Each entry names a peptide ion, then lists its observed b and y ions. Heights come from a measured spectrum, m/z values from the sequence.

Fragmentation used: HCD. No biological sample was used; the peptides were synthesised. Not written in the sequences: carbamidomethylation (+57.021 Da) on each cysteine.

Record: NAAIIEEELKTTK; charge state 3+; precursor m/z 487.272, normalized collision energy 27
147.113 10 y1
186.087 40 b2
248.160 3 y2
257.124 24 b3
295.697 4 y5^2+
349.208 9 y3
370.208 4 b4
424.740 4 y7^2+
477.303 8 y4
489.261 28 y8^2+
545.803 100 y9^2+
556.303 1 b10^2+
590.387 8 y5
602.345 58 y10^2+
637.864 94 y11^2+
673.382 16 y12^2+
719.430 11 y6
848.472 23 y7
977.515 40 y8
1090.599 16 y9

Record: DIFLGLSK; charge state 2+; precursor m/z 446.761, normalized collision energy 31
147.113 55 y1
234.145 100 y2
347.229 85 y3
376.187 79 b3
489.271 20 b4
546.292 22 b5
659.376 9 b6

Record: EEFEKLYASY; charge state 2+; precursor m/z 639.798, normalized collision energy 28
182.081 97 y1
259.092 29 b2
269.113 100 y2
340.150 10 y3
406.161 3 b3
503.214 4 y4
505.745 1 b8^2+
510.755 2 y8^2+
535.203 3 b4
616.298 2 y5
663.298 3 b5
744.393 20 y6
776.383 11 b6
873.435 17 y7
939.446 11 b7
1010.483 17 b8
1020.504 35 y8
1097.515 9 b9
1149.546 2 y9